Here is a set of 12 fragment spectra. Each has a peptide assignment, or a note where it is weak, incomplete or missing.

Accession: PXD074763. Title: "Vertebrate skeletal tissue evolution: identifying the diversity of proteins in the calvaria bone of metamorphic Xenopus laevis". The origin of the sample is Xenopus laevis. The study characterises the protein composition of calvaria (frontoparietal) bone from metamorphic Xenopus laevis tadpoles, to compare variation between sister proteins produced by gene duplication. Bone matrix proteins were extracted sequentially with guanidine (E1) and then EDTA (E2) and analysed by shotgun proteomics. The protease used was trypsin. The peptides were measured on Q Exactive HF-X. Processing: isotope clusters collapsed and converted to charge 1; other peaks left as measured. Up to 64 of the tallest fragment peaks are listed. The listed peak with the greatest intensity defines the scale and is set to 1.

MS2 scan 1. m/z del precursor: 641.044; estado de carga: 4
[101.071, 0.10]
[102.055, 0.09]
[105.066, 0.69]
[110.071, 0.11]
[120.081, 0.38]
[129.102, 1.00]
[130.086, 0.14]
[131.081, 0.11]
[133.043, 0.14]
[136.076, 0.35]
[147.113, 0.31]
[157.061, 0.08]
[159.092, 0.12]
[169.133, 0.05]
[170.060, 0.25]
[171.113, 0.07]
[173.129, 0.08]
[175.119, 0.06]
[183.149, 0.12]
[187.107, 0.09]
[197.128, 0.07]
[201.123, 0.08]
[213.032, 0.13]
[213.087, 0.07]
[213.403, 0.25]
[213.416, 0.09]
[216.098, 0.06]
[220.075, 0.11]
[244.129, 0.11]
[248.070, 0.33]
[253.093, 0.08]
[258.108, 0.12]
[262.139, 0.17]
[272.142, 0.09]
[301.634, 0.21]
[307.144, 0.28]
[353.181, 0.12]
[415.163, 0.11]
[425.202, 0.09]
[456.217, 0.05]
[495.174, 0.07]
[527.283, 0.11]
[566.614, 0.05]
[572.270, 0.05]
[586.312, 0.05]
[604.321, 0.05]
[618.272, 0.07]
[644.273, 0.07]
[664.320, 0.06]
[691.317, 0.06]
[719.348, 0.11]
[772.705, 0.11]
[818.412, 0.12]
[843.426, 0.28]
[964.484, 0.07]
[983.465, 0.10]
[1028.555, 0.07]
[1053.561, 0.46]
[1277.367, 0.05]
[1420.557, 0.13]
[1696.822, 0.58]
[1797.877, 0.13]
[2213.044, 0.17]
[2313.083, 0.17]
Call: SC(cam)TGN(deam)DKTPEC(cam)EKPIGTLFYDK
Confidence in the match: 0.90
Modified residues: carbamidomethylation on C2, deamidation on N5 and carbamidomethylation on C11
Assignments: 147.113 (y1), 262.139 (y2), 425.202 (y3), 572.270 (y4), 843.426 (y7), 1053.561 (y9), 527.283 (y9++), 1696.822 (y14), 1797.877 (y15), 719.348 (y18+++), 2213.044 (y19), 248.070 (b2), 129.102 (y1-H2O), 130.086 (y1-NH3), 244.129 (y2-H2O), 220.075 (a2), 644.273 (int(PEC(cam)EK)), 102.055 (imm(E)), 120.081 (imm(F)), 133.043 (imm(C(cam))), 136.076 (imm(Y))

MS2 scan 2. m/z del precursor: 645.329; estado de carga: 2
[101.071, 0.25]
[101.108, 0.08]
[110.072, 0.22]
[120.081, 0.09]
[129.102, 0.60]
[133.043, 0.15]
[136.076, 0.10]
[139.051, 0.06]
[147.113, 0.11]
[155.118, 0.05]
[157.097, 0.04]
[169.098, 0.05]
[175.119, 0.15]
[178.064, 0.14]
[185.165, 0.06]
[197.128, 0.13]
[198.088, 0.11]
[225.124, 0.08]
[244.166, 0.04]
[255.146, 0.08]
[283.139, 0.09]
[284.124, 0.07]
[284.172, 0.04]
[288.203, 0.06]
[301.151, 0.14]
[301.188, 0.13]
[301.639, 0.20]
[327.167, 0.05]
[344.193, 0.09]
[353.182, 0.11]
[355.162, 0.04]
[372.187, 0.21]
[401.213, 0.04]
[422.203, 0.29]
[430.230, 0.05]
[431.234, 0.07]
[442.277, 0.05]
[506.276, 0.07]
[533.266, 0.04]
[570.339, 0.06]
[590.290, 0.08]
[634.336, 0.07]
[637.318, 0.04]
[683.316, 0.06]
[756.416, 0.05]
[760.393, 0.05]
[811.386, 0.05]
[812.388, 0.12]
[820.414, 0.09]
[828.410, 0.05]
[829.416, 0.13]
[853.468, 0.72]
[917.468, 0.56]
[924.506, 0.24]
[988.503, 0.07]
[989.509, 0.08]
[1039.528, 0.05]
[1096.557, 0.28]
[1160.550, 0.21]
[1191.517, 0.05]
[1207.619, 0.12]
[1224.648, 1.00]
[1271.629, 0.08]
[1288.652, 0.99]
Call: KGDAPWQAM(ox)LR selected as M+1
Confidence in the match: 0.99
Modified residues: oxidation on M9
Assignments: 175.119 (y1), 288.203 (y2), 506.276 (y4), 634.336 (y5), 820.414 (y6), 917.468 (y7), 988.503 (y8), 1160.550 (y10), 301.151 (b3), 372.187 (b4), 442.277 (y4-CH4SO), 570.339 (y5-CH4SO), 756.416 (y6-CH4SO), 853.468 (y7-CH4SO), 924.506 (y8-CH4SO), 1039.528 (y9-CH4SO), 1096.557 (y10-CH4SO), 169.098 (b2-NH3), 283.139 (b3-H2O), 284.124 (b3-NH3), 355.162 (b4-NH3), 101.108 (a1), 344.193 (a4), 1288.652 (parent), 101.071 (imm(Q)), 989.509 (y8 iso1)

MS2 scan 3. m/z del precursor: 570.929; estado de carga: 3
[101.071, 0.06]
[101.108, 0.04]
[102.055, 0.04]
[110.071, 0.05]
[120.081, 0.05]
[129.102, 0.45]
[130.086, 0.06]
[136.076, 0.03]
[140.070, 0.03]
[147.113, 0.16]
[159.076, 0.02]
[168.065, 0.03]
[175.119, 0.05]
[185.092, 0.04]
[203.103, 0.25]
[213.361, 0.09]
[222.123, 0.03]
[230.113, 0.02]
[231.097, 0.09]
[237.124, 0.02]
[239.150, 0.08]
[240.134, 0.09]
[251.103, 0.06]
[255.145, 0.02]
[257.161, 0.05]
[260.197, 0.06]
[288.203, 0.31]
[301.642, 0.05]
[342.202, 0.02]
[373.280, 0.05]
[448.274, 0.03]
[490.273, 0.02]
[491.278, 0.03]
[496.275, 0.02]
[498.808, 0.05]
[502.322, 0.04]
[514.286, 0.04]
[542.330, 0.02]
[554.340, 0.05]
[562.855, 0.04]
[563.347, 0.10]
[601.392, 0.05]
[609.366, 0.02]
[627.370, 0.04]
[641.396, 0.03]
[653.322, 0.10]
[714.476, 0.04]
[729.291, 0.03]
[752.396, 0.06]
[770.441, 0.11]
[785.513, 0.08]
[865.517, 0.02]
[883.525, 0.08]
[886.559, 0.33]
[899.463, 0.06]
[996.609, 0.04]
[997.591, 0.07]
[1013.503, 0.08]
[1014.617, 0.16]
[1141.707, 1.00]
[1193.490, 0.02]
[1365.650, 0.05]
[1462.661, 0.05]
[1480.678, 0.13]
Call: TEN(deam)GGTHNFVSYDIR
Confidence in the match: 0.90
Modified residues: deamidation on N3
Assignments: 175.119 (y1), 288.203 (y2), 653.322 (y5), 752.396 (y6), 899.463 (y7), 1013.503 (y8), 1365.650 (y12), 1480.678 (y13), 231.097 (b2), 1462.661 (y13-H2O), 203.103 (a2), 102.055 (imm(E)), 110.071 (imm(H)), 120.081 (imm(F)), 136.076 (imm(Y))

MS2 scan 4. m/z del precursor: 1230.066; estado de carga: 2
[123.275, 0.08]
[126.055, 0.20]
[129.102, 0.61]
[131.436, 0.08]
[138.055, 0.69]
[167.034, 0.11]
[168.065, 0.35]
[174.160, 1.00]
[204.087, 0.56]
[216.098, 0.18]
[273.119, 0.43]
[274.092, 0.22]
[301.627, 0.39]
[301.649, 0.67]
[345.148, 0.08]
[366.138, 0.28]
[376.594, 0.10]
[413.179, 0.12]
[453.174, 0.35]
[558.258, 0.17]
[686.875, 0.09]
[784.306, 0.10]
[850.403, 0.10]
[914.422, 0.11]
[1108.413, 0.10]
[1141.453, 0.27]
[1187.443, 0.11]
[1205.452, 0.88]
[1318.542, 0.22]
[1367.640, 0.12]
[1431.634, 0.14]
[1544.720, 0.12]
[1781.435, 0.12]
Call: SQGLADDNIIILPHTDQC(cam)M(ox)TEA selected as M+1
Confidence in the match: 0.75
Could also be: SQGLADDNIIILPH(ox)TDQC(cam)MTEA selected as M+1, 0.10; SQGLADDNIIILP(ox)HTDQC(cam)MTEA selected as M+1, 0.05
The site of the modification is ambiguous.
Assignments under the best match: 1108.413 (y9), 1205.452 (y10), 1318.542 (y11), 1431.634 (y12), 1544.720 (y13), 216.098 (b2), 273.119 (b3), 914.422 (b9), 1141.453 (y10-CH4SO), 1187.443 (y10-H2O), 784.306 (b8-NH3)

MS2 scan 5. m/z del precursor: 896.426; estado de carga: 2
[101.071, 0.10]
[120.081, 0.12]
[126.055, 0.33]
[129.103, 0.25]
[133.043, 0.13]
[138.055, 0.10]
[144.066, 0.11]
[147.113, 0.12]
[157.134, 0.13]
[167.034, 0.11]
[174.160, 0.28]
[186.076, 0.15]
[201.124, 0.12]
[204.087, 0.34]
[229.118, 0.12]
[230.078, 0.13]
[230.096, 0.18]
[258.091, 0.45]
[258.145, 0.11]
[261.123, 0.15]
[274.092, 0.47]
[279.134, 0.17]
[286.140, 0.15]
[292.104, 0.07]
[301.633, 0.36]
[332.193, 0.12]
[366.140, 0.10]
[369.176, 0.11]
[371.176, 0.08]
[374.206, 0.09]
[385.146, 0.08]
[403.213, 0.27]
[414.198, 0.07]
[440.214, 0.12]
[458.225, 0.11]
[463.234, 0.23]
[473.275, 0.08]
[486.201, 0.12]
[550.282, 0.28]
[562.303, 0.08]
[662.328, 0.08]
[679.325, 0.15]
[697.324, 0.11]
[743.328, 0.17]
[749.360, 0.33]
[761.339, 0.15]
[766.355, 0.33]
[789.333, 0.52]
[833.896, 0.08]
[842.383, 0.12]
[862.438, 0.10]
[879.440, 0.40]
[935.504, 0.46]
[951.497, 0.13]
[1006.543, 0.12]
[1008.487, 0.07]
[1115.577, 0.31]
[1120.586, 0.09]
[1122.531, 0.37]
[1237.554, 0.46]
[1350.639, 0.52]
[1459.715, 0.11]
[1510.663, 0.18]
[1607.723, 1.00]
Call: IAPC(cam)LDNELSEFPMR
Confidence in the match: 0.99
Modified residues: carbamidomethylation on C4
Assignments: 403.213 (y3), 550.282 (y4), 679.325 (y5), 766.355 (y6), 879.440 (y7), 1008.487 (y8), 1122.531 (y9), 1237.554 (y10), 1350.639 (y11), 1510.663 (y12), 1607.723 (y13), 157.134 (a2), 371.176 (int(PC(cam)L)), 486.201 (int(PC(cam)LD)), 120.081 (imm(F)), 133.043 (imm(C(cam)))

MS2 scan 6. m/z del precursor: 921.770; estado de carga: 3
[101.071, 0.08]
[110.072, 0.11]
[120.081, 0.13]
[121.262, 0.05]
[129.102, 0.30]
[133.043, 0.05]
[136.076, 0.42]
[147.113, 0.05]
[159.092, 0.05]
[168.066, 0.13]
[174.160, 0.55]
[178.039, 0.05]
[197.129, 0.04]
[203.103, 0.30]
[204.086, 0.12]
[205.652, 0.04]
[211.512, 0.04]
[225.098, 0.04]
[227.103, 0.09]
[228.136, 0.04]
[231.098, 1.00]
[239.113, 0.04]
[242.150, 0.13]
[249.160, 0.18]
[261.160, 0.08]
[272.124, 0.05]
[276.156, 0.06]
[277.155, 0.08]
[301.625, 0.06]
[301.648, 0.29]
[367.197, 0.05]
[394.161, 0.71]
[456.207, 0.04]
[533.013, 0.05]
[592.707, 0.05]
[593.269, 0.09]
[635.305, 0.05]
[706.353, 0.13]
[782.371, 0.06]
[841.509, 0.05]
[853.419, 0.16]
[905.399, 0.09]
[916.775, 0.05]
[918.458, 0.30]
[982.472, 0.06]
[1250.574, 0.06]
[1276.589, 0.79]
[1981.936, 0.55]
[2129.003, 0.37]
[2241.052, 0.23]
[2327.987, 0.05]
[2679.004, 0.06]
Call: TEYIQFPEAASHLPTC(cam)P(ox)WTIEEK
Confidence in the match: 0.25
Could also be: TEYIQFPEAASHLPTC(cam)PW(ox)TIEEK, 0.15; anything else, 0.60
The site of the modification is ambiguous.
Assignments under the best match: 147.113 (y1), 276.156 (y2), 203.103 (y3++), 918.458 (y7), 1276.589 (y10), 1981.936 (y17), 2129.003 (y18), 231.098 (b2), 394.161 (b3), 635.305 (b5), 782.371 (b6), 129.102 (y1-H2O), 982.472 (y17-H2O++), 225.098 (int(SH)), 227.103 (int(PE)), 242.150 (int(IQ)), 249.160 (int(YI-CO)), 272.124 (int(EAA)), 277.155 (int(YI)), 456.207 (int(PEAAS)), 593.269 (int(PEAASH)), 101.071 (imm(Q)), 110.072 (imm(H)), 120.081 (imm(F)), 133.043 (imm(C(cam))), 136.076 (imm(Y)), 159.092 (imm(W))

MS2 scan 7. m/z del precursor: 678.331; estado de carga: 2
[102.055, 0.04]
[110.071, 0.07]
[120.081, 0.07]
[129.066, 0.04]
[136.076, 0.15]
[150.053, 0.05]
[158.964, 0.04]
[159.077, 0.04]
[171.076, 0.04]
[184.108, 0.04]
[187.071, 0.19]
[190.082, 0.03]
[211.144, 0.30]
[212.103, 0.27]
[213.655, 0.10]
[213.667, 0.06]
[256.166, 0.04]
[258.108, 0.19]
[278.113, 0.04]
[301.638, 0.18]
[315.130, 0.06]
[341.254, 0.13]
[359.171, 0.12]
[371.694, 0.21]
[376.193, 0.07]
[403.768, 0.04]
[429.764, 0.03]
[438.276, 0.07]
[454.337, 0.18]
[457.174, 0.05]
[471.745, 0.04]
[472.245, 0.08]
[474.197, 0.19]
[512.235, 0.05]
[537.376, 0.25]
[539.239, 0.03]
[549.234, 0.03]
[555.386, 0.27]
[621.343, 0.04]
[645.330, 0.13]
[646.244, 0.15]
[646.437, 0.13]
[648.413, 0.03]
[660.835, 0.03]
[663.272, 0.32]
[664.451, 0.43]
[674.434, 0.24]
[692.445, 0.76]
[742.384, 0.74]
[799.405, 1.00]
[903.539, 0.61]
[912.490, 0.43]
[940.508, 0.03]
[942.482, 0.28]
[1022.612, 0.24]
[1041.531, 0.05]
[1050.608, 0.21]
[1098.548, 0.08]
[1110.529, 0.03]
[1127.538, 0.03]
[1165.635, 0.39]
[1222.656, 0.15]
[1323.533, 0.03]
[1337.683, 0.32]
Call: GEAGELGPP(ox)GVSGGR
Confidence in the match: 0.70
Could also be: anything else, 0.30
Assignments: 376.193 (y4), 645.330 (y7), 742.384 (y8), 371.694 (y8++), 799.405 (y9), 912.490 (y10), 1041.531 (y11), 1098.548 (y12), 187.071 (b2), 258.108 (b3), 315.130 (b4), 359.171 (y4-NH3), 159.077 (a2), 102.055 (imm(E))

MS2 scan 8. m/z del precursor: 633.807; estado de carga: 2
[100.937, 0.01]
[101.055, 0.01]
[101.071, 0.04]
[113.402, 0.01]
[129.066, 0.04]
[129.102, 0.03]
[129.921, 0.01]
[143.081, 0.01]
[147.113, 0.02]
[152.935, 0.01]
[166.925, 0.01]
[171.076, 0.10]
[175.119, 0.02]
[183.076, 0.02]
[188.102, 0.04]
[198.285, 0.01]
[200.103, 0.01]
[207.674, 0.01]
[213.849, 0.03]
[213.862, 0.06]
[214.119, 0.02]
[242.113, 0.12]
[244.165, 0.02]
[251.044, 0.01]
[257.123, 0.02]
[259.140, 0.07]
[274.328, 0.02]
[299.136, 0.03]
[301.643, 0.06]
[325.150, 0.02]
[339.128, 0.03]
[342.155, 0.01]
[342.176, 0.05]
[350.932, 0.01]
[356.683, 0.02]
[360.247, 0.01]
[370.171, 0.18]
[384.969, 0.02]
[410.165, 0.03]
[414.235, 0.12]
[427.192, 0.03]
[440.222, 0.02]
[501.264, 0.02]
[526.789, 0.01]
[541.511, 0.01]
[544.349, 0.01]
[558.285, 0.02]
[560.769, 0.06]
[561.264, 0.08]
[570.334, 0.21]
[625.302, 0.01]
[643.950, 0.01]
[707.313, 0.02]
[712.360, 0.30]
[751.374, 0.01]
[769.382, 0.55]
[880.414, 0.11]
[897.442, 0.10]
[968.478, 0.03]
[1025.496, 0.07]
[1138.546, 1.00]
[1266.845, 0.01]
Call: GAP(ox)GAQGPGGSP(ox)GPK
Confidence in the match: 0.75
Could also be: anything else, 0.25
Assignments: 147.113 (y1), 244.165 (y2), 414.235 (y4), 501.264 (y5), 558.285 (y6), 712.360 (y8), 356.683 (y8++), 769.382 (y9), 897.442 (y10), 968.478 (y11), 1025.496 (y12), 1138.546 (y13), 129.066 (b2), 242.113 (b3), 299.136 (b4), 370.171 (b5), 129.102 (y1-H2O), 751.374 (y9-H2O), 880.414 (y10-NH3), 440.222 (y10-H2O++), 560.769 (y13-H2O++), 561.264 (y13-NH3++), 101.071 (a2), 214.119 (a3), 342.176 (a5), 143.081 (int(P(ox)G-CO)), 171.076 (int(P(ox)G)), 200.103 (int(AQ)), 257.123 (int(GAQ)), 427.192 (int(P(ox)GAQG))

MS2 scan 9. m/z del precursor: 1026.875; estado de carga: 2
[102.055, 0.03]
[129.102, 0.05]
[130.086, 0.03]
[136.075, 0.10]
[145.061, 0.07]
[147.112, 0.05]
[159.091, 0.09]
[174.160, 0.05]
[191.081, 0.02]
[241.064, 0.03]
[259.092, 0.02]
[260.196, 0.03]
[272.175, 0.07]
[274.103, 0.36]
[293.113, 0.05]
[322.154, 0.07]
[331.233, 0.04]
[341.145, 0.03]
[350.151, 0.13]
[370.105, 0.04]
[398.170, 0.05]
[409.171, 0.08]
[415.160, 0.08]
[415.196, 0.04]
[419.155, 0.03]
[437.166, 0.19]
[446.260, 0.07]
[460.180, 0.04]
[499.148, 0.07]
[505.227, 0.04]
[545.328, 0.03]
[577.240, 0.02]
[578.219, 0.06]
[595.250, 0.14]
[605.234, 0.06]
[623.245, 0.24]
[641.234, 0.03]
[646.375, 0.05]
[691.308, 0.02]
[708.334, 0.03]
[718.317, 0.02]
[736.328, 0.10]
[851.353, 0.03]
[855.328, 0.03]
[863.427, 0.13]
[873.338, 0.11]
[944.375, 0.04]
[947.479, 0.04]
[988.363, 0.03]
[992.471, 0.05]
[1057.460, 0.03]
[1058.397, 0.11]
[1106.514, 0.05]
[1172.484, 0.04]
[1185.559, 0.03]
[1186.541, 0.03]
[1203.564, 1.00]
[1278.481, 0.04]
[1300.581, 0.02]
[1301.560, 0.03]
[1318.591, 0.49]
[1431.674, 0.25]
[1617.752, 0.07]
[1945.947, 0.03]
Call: C(pyrocam)PEEFEGYGC(cam)YC(cam)GQEGK
Confidence in the match: 0.40
Could also be: anything else, 0.60
Assignments: 147.112 (y1), 1058.397 (y9), 1278.481 (y11), 241.064 (b2), 370.105 (b3), 499.148 (b4), 129.102 (y1-H2O), 130.086 (y1-NH3), 102.055 (imm(E)), 136.075 (imm(Y))

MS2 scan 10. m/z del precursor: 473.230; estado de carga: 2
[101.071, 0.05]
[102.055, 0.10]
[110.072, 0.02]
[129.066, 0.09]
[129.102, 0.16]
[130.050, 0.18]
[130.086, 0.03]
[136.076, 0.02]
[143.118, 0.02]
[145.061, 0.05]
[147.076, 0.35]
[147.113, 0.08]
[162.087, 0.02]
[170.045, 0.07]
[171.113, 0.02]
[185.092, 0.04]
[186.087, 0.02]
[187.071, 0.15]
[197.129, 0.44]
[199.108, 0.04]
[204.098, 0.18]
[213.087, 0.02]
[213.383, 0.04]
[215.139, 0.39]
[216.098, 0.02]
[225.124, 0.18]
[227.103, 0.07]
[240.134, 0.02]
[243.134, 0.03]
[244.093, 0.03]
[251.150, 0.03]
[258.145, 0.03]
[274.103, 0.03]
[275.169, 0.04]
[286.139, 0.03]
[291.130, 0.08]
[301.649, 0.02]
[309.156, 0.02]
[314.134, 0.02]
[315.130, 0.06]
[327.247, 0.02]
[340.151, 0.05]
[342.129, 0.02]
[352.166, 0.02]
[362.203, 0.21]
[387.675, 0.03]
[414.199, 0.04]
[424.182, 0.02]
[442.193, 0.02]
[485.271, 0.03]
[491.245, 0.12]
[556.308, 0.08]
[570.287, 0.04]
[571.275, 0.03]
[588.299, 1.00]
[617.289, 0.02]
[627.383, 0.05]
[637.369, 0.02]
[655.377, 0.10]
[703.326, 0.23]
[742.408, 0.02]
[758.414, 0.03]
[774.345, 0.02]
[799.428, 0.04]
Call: EIDPESQK
Confidence in the match: 0.99
Modified residues: none
Assignments: 147.113 (y1), 275.169 (y2), 362.203 (y3), 491.245 (y4), 588.299 (y5), 703.326 (y6), 352.166 (y6++), 243.134 (b2), 129.102 (y1-H2O), 130.086 (y1-NH3), 258.145 (y2-NH3), 570.287 (y5-H2O), 571.275 (y5-NH3), 286.139 (y5-NH3++), 225.124 (b2-H2O), 340.151 (b3-H2O), 102.055 (a1), 215.139 (a2), 185.092 (int(DP-CO)), 199.108 (int(PE-CO)), 213.087 (int(DP)), 216.098 (int(SQ)), 227.103 (int(PE)), 314.134 (int(PES)), 342.129 (int(DPE)), 442.193 (int(PESQ)), 101.071 (imm(Q))

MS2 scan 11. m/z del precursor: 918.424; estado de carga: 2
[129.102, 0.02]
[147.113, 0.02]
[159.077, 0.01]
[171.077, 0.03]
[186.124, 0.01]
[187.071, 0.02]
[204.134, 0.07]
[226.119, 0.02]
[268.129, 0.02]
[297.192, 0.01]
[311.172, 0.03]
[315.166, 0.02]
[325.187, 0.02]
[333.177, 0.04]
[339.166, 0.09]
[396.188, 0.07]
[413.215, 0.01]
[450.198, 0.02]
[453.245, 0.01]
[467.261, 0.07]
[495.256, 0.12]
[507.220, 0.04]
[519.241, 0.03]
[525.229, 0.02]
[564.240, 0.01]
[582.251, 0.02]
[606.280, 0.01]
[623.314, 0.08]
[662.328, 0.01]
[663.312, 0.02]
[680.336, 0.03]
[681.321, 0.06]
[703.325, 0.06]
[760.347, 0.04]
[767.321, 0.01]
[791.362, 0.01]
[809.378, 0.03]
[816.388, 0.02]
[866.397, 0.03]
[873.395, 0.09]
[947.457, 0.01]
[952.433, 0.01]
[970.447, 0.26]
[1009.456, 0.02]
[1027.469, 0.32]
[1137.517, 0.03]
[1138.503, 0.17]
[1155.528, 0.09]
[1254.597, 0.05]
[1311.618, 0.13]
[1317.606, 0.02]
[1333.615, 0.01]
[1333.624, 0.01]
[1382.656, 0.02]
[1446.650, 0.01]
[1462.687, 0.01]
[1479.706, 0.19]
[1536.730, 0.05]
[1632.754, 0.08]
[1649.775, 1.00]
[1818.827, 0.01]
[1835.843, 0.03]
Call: GEP(ox)GPAGVQGPP(ox)GPSGEEGK
Confidence in the match: 0.75
Could also be: anything else, 0.25
Assignments: 147.113 (y1), 204.134 (y2), 333.177 (y3), 519.241 (y5), 703.325 (y7), 760.347 (y8), 873.395 (y9), 970.447 (y10), 1027.469 (y11), 1155.528 (y12), 1254.597 (y13), 1311.618 (y14), 1382.656 (y15), 1479.706 (y16), 1536.730 (y17), 1649.775 (y18), 187.071 (b2), 525.229 (b6), 582.251 (b7), 681.321 (b8), 809.378 (b9), 866.397 (b10), 1317.606 (b15), 129.102 (y1-H2O), 186.124 (y2-H2O), 315.166 (y3-H2O), 952.433 (y10-H2O), 1009.456 (y11-H2O), 1137.517 (y12-H2O), 1138.503 (y12-NH3), 1462.687 (y16-NH3), 1632.754 (y18-NH3), 816.388 (y18-H2O++), 507.220 (b6-H2O), 564.240 (b7-H2O), 663.312 (b8-H2O), 791.362 (b9-H2O), 159.077 (a2), 1835.843 (parent), 171.077 (int(P(ox)G)), 226.119 (int(GPA)), 268.129 (int(P(ox)GP)), 325.187 (int(PAGV)), 339.166 (int(P(ox)GPA)), 396.188 (int(QGPP(ox))), 453.245 (int(PAGVQ)), 495.256 (int(P(ox)GPAGV))

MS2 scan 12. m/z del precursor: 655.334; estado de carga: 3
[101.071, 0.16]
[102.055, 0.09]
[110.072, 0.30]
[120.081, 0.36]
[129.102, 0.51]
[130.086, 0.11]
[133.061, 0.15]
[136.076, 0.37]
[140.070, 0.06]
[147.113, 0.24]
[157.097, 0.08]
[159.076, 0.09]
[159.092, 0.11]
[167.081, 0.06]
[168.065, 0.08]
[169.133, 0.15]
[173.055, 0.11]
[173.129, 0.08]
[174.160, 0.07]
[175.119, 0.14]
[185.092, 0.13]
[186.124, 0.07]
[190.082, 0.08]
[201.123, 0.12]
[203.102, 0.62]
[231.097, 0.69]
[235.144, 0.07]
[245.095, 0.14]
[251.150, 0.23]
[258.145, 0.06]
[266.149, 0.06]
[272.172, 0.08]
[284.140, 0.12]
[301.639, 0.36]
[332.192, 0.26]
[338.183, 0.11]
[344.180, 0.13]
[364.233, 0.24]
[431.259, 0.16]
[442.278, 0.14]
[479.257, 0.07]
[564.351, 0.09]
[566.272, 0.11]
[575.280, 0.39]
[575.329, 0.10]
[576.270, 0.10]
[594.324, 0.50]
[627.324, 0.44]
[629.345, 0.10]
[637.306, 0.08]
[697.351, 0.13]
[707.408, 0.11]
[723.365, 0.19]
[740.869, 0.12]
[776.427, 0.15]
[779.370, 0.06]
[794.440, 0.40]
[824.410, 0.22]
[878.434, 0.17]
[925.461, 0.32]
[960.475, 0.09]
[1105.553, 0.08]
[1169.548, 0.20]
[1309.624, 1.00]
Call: TEILHLSPM(ox)TTEYVGQK selected as M+1
Confidence in the match: 0.70
Could also be: TEILHLSP(ox)MTTEYVGQK selected as M+1, 0.30
The site of the modification is ambiguous.
Assignments under the best match: 147.113 (y1), 332.192 (y3), 431.259 (y4), 723.365 (y6), 824.410 (y7), 925.461 (y8), 1169.548 (y10), 231.097 (b2), 344.180 (b3), 594.324 (b5), 707.408 (b6), 794.440 (b7), 129.102 (y1-H2O), 130.086 (y1-NH3), 258.145 (y2-NH3), 1105.553 (y10-CH4SO), 576.270 (y10-H2O++), 776.427 (b7-H2O), 203.102 (a2), 157.097 (int(VG)), 167.081 (int(SP-H2O)), 173.129 (int(LS-CO)), 185.092 (int(SP)), 201.123 (int(LS)), 245.095 (int(PM(ox))), 251.150 (int(LH)), 338.183 (int(HLS)), 364.233 (int(ILH)), 101.071 (imm(Q)), 102.055 (imm(E)), 110.072 (imm(H)), 136.076 (imm(Y))